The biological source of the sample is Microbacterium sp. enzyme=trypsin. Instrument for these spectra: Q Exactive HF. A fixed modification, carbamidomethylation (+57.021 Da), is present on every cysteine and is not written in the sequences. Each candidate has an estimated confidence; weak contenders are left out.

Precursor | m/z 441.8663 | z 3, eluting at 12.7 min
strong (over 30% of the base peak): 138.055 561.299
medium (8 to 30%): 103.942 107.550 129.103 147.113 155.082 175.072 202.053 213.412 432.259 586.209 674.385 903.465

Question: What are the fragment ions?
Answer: y4 = 561.299, b2-CH4SO = 155.082, y5 = 674.385, b6-CH4SO = 586.209, y1-H2O = 129.103, y7 = 903.465, y3 = 432.259, y1 = 147.113

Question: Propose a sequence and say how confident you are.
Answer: AM(+15.99)DSNDLEREK (prob. 0.99)